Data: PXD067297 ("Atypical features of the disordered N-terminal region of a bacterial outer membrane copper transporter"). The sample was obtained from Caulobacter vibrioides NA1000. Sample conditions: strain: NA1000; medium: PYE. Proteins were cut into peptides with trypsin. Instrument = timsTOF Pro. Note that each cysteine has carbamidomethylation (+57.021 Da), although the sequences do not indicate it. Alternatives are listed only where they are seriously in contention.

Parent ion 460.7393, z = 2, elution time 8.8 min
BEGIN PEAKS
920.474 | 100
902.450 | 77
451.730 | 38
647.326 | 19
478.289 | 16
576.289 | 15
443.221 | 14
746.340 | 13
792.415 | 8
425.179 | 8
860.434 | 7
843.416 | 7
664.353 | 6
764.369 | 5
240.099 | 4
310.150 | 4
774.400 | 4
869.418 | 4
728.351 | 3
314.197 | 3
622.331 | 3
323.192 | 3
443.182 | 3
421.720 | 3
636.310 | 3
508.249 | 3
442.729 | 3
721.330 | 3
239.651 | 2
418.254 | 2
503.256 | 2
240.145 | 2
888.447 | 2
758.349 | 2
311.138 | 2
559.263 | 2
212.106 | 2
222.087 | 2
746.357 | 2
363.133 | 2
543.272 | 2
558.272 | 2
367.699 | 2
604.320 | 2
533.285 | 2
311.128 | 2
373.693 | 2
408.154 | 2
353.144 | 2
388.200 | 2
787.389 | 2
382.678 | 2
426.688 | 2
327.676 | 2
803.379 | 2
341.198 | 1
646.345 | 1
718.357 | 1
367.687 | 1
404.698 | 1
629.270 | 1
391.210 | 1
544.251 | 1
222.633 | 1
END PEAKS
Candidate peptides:
1) QQADFRR (95%)
Modifications: none | Mass error: +1.8 ppm | Share of listed intensity explained: 53% | Bond coverage: 4 of 6 | Protein match: Outer membrane protein (CCNA_00201, A0A0H3C5D4) | Order not shown by the fragments: A3-D4, F5-R6
Labelled peaks:
240.099 → b2-NH3+
310.150 → b3-H2O+
311.138 → b3-NH3+
314.197 → y2-NH3+
388.200 → y6-NH3++
425.179 → b4-H2O+
451.730 → precursor-H2O++
478.289 → y3+
576.289 → y4-NH3+
646.345 → y5-H2O+
647.326 → y5-NH3+
664.353 → y5+
728.351 → b6-H2O+
746.357 → b6+
774.400 → y6-H2O+
792.415 → y6+
920.474 → precursor+